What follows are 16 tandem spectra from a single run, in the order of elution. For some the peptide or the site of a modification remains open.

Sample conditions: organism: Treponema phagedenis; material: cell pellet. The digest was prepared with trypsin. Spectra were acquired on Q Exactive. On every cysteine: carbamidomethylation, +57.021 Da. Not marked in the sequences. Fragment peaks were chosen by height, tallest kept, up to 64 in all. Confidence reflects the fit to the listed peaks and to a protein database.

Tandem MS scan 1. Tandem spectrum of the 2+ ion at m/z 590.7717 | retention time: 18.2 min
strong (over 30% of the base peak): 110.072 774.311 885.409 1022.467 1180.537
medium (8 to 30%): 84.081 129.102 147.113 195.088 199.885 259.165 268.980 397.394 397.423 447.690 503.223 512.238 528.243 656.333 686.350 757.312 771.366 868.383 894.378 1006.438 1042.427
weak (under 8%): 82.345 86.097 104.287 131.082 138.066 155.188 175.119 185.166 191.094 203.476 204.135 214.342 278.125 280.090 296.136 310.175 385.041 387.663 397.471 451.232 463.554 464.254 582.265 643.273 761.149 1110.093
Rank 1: SAHNDAVGPYK with a sodium ion in place of a proton (+21.982 Da) (unlocalised)
P(correct): 90%
Next best: none
Protein match: Glutamate dehydrogenase (gluD, A0A0B7GUB4)
Fragment assignments: 84.081 = immonium K-NH3, 110.072 = immonium H, 129.102 = y1-H2O, 131.082 = a2, 147.113 = y1, 278.125 = b3-H2O, 296.136 = b3, 310.175 = y2, 387.663 = b8++, 464.254 = y4, 503.223 = y9-NH3++, 582.265 = parent-NH3++, 771.366 = y7, 774.311 = b8, 868.383 = y8-NH3, 885.409 = y8, 1022.467 = y9, 1180.537 = parent

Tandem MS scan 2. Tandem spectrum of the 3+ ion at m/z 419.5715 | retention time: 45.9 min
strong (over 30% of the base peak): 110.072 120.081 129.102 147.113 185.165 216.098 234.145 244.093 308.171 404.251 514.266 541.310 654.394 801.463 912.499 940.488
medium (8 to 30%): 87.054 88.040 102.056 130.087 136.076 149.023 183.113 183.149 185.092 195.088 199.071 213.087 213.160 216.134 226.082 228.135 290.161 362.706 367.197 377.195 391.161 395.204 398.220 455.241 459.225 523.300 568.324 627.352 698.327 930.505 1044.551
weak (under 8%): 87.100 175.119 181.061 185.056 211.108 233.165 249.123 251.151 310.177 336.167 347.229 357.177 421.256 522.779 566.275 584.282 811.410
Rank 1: VLNEFLHGISK
P(correct): 99%
Next best: none
Precursor mass error: +0.2 ppm; Share of listed intensity explained: 76%; Backbone bonds with an ion: 9 of 10; Protein match: Cytoplasmic filament protein A (cfpA, Q9RR47); Specificity: one end was not made by the enzyme
Fragment assignments: 87.054 = immonium N, 102.056 = immonium E, 110.072 = immonium H, 120.081 = immonium F, 129.102 = y1-H2O, 130.087 = y1-NH3, 147.113 = y1, 185.165 = a2, 195.088 = internal-HG, 213.160 = b2, 216.098 = internal-NE-CO, 216.134 = y2-H2O, 226.082 = internal-NE-H2O, 228.135 = internal-LN, 234.145 = y2, 244.093 = internal-NE, 251.151 = internal-LH, 308.171 = internal-LHG, 310.177 = b3-NH3, 347.229 = y3, 357.177 = internal-LNE, 391.161 = internal-NEF, 395.204 = internal-HGIS, 398.220 = internal-FLH, 404.251 = y4, 421.256 = internal-LHGI, 455.241 = internal-FLHG, 514.266 = y9-NH3++, 522.779 = y9++, 523.300 = y5-H2O, 541.310 = y5, 654.394 = y6, 801.463 = y7, 912.499 = y8-H2O, 930.505 = y8, 1044.551 = y9

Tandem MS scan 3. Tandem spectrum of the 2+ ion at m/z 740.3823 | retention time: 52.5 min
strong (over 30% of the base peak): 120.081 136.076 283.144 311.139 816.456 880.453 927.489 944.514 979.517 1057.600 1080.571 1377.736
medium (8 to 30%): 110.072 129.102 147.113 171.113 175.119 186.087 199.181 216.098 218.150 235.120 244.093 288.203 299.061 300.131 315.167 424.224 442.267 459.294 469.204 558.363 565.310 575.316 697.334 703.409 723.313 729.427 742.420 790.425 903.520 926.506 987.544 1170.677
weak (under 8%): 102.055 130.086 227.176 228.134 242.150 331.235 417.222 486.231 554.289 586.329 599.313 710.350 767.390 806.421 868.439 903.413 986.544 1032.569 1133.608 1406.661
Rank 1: ANNVTVSIDLNYR at M+1
P(correct): 99%
Next best: none
Share of listed intensity explained: 21%; Backbone bonds with an ion: 7 of 12; Protein match: Kinase, PfkB family (FUT82_03075, A0A0B7GU92)
Fragment assignments: 136.076 = immonium Y, 175.119 = y1, 186.087 = b2, 300.131 = b3, 315.167 = internal-NVT, 565.310 = y4, 599.313 = b6, 880.453 = y7, 979.517 = y8, 1080.571 = y9

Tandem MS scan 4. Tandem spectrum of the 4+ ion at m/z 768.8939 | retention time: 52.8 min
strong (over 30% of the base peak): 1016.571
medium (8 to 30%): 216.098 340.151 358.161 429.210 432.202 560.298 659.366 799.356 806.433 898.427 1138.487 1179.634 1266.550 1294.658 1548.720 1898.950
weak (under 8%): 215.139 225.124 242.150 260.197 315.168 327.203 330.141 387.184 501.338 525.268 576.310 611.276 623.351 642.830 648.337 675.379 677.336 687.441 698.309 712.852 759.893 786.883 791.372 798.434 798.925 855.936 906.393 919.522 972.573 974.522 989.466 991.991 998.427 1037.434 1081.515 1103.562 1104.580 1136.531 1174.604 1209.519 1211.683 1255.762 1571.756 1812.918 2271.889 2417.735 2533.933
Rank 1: NTNVLLGAQNM[+15.9949]STDEQGAHTGEVSVLQLK at M+2
P(correct): 80%
Next best: NTNVLLGAQN[+0.9840]M[+15.9949]STDEQGAHTGEVSVLQLK at M+1 [5%]; none of these [15%]
Protein match: Triosephosphate isomerase (tpiA, A0A0B7GU76)
Fragment assignments (best match): 216.098 = b2, 260.197 = y2, 330.141 = b3, 429.210 = b4, 501.338 = y4, 525.268 = b5-NH3, 687.441 = y6, 855.936 = y16++, 972.573 = y9, 1898.950 = y18

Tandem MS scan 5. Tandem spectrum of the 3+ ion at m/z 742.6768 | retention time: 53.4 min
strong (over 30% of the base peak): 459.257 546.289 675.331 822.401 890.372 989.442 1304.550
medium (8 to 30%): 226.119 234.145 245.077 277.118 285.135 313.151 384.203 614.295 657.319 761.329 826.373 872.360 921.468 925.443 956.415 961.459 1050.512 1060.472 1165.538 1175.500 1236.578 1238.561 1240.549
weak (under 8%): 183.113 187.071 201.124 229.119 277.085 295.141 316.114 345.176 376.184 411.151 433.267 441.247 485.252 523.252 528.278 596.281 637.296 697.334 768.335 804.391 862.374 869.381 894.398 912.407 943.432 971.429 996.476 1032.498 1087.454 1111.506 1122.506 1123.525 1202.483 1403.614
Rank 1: FHVTEMEVADEIFESPQSK at M+3
P(correct): 90%
Next best: none
Share of listed intensity explained: 40%; Backbone bonds with an ion: 9 of 18; Protein match: Ornithine carbamoyltransferase (argI, A0A0B7GUI7)
Fragment assignments: 234.145 = y2, 285.135 = b2, 295.141 = internal-SPQ-H2O, 313.151 = internal-SPQ, 316.114 = internal-ADE, 345.176 = y3-NH3, 384.203 = b3, 441.247 = y4-H2O, 459.257 = y4, 485.252 = b4, 528.278 = y5-H2O, 546.289 = y5, 596.281 = b5-H2O, 614.295 = b5, 657.319 = y6-H2O, 675.331 = y6, 804.391 = y7-H2O, 822.401 = y7

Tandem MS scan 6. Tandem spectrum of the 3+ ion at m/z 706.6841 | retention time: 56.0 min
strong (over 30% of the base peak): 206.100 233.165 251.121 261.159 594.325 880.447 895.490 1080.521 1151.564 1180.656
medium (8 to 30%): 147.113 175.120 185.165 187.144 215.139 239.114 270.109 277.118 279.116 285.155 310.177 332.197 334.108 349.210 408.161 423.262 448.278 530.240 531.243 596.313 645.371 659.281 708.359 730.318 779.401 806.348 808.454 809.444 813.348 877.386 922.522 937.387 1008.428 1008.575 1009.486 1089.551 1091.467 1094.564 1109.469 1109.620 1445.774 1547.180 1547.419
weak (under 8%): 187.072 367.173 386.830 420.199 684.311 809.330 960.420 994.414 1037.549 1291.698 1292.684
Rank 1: MFEYTHQATLSTIGNLYK at M+1
P(correct): 99%
Next best: none
Share of listed intensity explained: 51%; Backbone bonds with an ion: 13 of 17
Fragment assignments: 147.113 = y1, 187.144 = internal-TL-CO, 215.139 = internal-TL, 239.114 = internal-TH, 251.121 = a2, 277.118 = internal-FE, 279.116 = b2, 285.155 = internal-IGN, 310.177 = y2, 367.173 = internal-THQ, 408.161 = b3, 423.262 = y3, 530.240 = internal-YTHQ, 531.243 = internal-YTHQ isotope, 594.325 = y5, 808.454 = y7, 809.330 = b6, 895.490 = y8, 937.387 = b7, 1008.428 = b8, 1008.575 = y9, 1091.467 = b9-H2O, 1109.469 = b9, 1109.620 = y10, 1180.656 = y11, 1291.698 = y12-NH3, 1445.774 = y13

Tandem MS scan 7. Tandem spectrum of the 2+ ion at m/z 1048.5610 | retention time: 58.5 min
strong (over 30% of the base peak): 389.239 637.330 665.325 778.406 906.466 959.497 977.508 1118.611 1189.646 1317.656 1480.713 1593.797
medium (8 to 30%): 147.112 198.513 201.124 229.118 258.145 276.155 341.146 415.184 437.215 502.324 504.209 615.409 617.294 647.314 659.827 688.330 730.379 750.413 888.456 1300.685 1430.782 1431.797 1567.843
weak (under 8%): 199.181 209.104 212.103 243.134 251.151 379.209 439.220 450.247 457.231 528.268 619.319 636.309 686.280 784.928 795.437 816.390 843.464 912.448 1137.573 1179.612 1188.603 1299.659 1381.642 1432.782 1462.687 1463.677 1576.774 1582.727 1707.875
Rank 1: EVIDAHLQAPNEYLILEK at M+1
P(correct): 99%
Next best: none
Share of listed intensity explained: 89%; Backbone bonds with an ion: 14 of 17; Protein match: Alpha/beta fold hydrolase (FUT82_12860, A0A0B7GWZ7)
Fragment assignments: 147.112 = y1, 201.124 = a2, 209.104 = internal-AH, 212.103 = internal-PN, 229.118 = b2, 243.134 = internal-LE, 251.151 = internal-HL, 258.145 = y2-H2O, 276.155 = y2, 341.146 = internal-PNE, 379.209 = internal-HLQ, 389.239 = y3, 437.215 = internal-IDAH, 439.220 = b4-H2O, 450.247 = internal-AHLQ, 457.231 = b4, 502.324 = y4, 504.209 = internal-PNEY, 528.268 = b5, 615.409 = y5, 617.294 = internal-PNEYL, 637.330 = a6, 647.314 = b6-H2O, 665.325 = b6, 730.379 = internal-PNEYLI, 750.413 = a7, 778.406 = b7, 888.456 = b8-H2O, 906.466 = b8, 959.497 = b9-H2O, 977.508 = b9, 1118.611 = y9, 1188.603 = b11, 1189.646 = y10, 1300.685 = y11-NH3, 1317.656 = b12, 1430.782 = y12, 1431.797 = y12 isotope, 1462.687 = b13-H2O, 1463.677 = b13-NH3, 1480.713 = b13, 1567.843 = y13, 1576.774 = b14-NH3, 1593.797 = b14

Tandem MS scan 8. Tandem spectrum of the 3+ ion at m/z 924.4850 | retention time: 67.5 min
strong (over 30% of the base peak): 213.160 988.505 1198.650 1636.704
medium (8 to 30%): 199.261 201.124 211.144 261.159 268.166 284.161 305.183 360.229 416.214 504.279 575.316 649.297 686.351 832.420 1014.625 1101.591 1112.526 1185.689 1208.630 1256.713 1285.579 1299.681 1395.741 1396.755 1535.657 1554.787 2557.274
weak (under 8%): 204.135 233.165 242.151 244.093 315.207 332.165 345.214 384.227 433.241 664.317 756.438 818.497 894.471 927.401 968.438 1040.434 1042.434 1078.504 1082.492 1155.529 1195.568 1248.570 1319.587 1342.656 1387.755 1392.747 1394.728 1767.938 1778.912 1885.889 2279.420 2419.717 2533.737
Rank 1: VLFLNNAINHGMFTPIGVEQAAQTGK at M+1
P(correct): 98%
Next best: none
Share of listed intensity explained: 48%; Backbone bonds with an ion: 12 of 25; Protein match: PTS system mannitol-specific EIICBA component (mtlA, A0A0B7H307)
Fragment assignments: 204.135 = y2, 211.144 = internal-PI, 213.160 = b2, 233.165 = internal-LF-CO, 261.159 = internal-LF, 268.166 = internal-PIG, 305.183 = y3, 360.229 = b3, 416.214 = y4-NH3, 433.241 = y4, 504.279 = y5, 575.316 = y6, 686.351 = y7-NH3, 832.420 = y8, 988.505 = y10, 1101.591 = y11, 1198.650 = y12, 1299.681 = y13, 1554.787 = b14-H2O

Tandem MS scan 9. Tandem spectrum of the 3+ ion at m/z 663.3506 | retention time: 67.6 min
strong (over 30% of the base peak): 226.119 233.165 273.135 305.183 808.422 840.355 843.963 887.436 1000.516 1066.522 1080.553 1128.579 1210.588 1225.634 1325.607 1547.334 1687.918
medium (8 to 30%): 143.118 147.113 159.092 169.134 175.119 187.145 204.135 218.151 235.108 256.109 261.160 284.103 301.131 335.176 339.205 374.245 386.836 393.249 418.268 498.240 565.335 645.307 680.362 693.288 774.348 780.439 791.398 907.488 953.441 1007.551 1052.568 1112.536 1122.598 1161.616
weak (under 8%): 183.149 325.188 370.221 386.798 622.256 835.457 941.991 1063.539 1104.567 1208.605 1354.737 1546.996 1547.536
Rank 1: NWNVRPIAEVQDFLSAK at M+1
P(correct): 99%
Next best: none
Share of listed intensity explained: 31%; Backbone bonds with an ion: 9 of 16
Fragment assignments: 147.113 = y1, 159.092 = immonium W, 218.151 = y2, 273.135 = a2, 284.103 = b2-NH3, 301.131 = b2, 305.183 = y3, 370.221 = internal-NVR, 418.268 = y4, 565.335 = y5, 680.362 = y6, 791.398 = y7-NH3, 808.422 = y7, 835.457 = y15-NH3++, 843.963 = y15++, 907.488 = y8, 1052.568 = a9, 1063.539 = b9-NH3, 1080.553 = b9, 1161.616 = b10-H2O

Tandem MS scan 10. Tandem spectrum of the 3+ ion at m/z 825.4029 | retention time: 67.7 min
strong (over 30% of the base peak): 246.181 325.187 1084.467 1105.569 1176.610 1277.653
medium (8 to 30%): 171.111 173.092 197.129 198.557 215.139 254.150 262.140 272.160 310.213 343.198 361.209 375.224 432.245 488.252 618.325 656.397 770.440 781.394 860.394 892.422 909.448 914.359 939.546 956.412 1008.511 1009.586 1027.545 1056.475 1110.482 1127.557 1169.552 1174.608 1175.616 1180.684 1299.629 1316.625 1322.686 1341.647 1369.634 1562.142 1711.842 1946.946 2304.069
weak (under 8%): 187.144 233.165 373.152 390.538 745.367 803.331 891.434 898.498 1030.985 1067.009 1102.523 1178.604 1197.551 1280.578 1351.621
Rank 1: GITAADAYGNQITAPVQYWADVK with a sodium ion in place of a proton (+21.982 Da); the site is not settled
P(correct): 90%
Next best: none
Fragment assignments: 171.111 = b2, 173.092 = internal-TA, 187.144 = internal-IT-CO, 197.129 = internal-PV, 215.139 = internal-IT, 246.181 = y2, 254.150 = b3-H2O, 272.160 = b3, 325.187 = b4-H2O, 343.198 = b4, 361.209 = y3, 373.152 = internal-WAD, 432.245 = y4, 488.252 = internal-PVQY, 618.325 = y5, 745.367 = internal-PVQYWA, 781.394 = y6, 891.434 = y7-H2O, 892.422 = y7-NH3, 909.448 = y7, 956.412 = b10, 1008.511 = y8, 1030.985 = y18++, 1056.475 = a11, 1084.467 = b11, 1105.569 = y9, 1169.552 = a12, 1176.610 = y10, 1197.551 = b12, 1277.653 = y11, 1280.578 = b13-H2O, 1341.647 = a14, 1351.621 = b14-H2O, 1369.634 = b14

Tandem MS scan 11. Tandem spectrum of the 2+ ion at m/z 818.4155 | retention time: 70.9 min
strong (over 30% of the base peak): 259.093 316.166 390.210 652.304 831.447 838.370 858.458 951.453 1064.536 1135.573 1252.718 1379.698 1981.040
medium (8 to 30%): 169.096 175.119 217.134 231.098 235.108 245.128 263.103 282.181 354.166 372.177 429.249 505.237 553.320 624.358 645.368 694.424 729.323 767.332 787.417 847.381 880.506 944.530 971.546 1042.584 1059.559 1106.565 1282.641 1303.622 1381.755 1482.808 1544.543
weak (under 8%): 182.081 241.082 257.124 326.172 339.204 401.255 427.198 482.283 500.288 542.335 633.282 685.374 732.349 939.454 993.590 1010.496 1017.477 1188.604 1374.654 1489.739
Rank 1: AGQPFALLADFN[+0.9840]GSAR
P(correct): 90%
Next best: none
Precursor mass error: +6.8 ppm; Share of listed intensity explained: 48%; Backbone bonds with an ion: 12 of 15
Fragment assignments: 175.119 = y1, 217.134 = internal-PF-CO, 235.108 = internal-DF-CO, 245.128 = internal-PF, 257.124 = b3, 263.103 = internal-DF, 316.166 = internal-PFA, 390.210 = y4, 429.249 = internal-PFAL, 505.237 = y5, 542.335 = internal-PFALL, 652.304 = y6, 767.332 = y7, 838.370 = y8, 951.453 = y9, 1064.536 = y10, 1135.573 = y11, 1282.641 = y12, 1303.622 = b13, 1379.698 = y13, 1489.739 = y14-H2O

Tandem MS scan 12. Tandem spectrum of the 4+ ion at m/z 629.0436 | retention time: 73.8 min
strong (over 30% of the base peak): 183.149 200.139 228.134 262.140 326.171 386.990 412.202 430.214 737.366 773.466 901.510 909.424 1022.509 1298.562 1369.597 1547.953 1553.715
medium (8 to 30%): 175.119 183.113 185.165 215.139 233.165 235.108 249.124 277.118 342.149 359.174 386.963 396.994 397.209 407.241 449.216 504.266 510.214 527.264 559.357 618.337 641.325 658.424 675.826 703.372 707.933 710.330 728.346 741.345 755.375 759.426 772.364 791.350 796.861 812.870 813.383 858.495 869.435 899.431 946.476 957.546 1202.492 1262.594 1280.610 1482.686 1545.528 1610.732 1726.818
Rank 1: QVMAPLDFEMAQELHMHLEDK at M+1
P(correct): 80%
Next best: none of these [20%]
Fragment assignments: 200.139 = a2, 228.134 = b2, 262.140 = y2, 326.171 = internal-PLD, 342.149 = b3-NH3, 359.174 = b3, 397.209 = internal-APLD, 412.202 = b4-H2O, 430.214 = b4, 504.266 = y4, 527.264 = b5, 641.325 = y5, 675.826 = y11++, 737.366 = b7-H2O, 741.345 = y12++, 755.375 = b7, 772.364 = y6, 796.861 = y13-H2O++, 909.424 = y7, 1022.509 = y8, 1610.732 = y13

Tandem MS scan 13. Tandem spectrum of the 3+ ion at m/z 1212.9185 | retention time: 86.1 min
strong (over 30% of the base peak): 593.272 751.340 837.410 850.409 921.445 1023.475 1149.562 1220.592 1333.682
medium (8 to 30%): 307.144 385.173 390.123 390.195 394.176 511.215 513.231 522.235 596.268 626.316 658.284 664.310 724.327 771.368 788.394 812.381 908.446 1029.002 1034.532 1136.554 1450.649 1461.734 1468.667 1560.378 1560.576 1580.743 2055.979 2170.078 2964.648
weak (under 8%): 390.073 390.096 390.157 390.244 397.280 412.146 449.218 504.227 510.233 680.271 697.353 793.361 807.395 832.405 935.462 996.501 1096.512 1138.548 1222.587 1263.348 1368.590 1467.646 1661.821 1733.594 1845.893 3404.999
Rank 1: QGAN[+0.9840]GVFIFSDCAVIPNPSAEQLADIAVSAAQSCK
P(correct): 99%
Next best: none
Precursor mass error: +2.8 ppm; Share of listed intensity explained: 69%; Backbone bonds with an ion: 20 of 34; Protein match: Phosphate acetyltransferase (pta, A0A0B7GS72)
Fragment assignments: 307.144 = y2, 385.173 = internal-PSAE, 394.176 = y3, 412.146 = b5-NH3, 504.227 = y4-H2O, 510.233 = b6-H2O, 511.215 = b6-NH3, 513.231 = internal-PSAEQ, 522.235 = y4, 593.272 = y5, 596.268 = internal-PNPSAE, 626.316 = internal-PSAEQL, 658.284 = b7-NH3, 664.310 = y6, 751.340 = y7, 771.368 = b8-NH3, 788.394 = b8, 832.405 = y8-H2O, 850.409 = y8, 921.445 = y9, 935.462 = b9, 1029.002 = y20++, 1034.532 = y10, 1149.562 = y11, 1220.592 = y12, 1333.682 = y13, 1368.590 = b13, 1461.734 = y14, 1467.646 = b14, 1580.743 = b15, 1661.821 = y16, 1845.893 = y18, 2170.078 = y21

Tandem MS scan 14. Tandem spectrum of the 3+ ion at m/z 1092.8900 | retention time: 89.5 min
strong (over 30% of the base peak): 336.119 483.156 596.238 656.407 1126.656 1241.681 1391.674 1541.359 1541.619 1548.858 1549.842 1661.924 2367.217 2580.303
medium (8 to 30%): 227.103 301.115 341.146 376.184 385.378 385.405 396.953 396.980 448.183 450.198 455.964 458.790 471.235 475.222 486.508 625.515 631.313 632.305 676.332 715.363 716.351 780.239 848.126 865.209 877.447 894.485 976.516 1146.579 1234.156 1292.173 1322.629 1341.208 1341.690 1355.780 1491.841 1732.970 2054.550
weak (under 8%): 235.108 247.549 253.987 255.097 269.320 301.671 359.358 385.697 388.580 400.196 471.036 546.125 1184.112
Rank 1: DGYM[+15.9949]LVDVSEAAEFAIGHIDGSVNIPLGTIR at M+1
P(correct): 90%
Next best: none
Share of listed intensity explained: 42%; Backbone bonds with an ion: 11 of 30; Protein match: Pyridine nucleotide-disulfide oxidoreductase (FUT82_17000, A0A0B7GSM5)
Fragment assignments: 336.119 = b3, 475.222 = internal-M[+15.9949]LVD, 483.156 = b4, 596.238 = b5, 656.407 = y6, 1126.656 = y11, 1184.112 = y23++, 1241.681 = y12, 1491.841 = y14, 1548.858 = y15, 1661.924 = y16, 1732.970 = y17, 2367.217 = y23

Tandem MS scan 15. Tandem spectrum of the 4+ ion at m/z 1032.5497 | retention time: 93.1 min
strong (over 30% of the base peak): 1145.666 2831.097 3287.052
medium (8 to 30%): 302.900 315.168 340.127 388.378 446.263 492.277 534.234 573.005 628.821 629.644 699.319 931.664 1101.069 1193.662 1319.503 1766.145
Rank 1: VVVLHEALGNLPNMQEVLSLNIPVIEDISQSAGAELGEK at M+1
P(correct): 45%
Next best: VVVLHEALGNLPNMQEVLSLN[+0.9840]IPVIEDISQSAGAELGEK [5%]; none of these [50%]
Fragment assignments (best match): 315.168 = y3-H2O, 446.263 = y4, 1145.666 = b11

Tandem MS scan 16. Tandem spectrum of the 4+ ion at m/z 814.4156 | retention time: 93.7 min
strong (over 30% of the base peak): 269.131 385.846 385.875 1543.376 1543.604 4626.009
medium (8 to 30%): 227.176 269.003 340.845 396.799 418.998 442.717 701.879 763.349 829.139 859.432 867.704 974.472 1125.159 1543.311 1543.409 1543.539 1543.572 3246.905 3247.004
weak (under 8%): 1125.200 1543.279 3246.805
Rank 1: ILENYSFVQVLTEEADGIIDKLHNSSYR at M+1
P(correct): 55%
Next best: none of these [45%]
Fragment assignments: 227.176 = b2, 701.879 = y12++, 763.349 = y6, 859.432 = y15++, 974.472 = y17++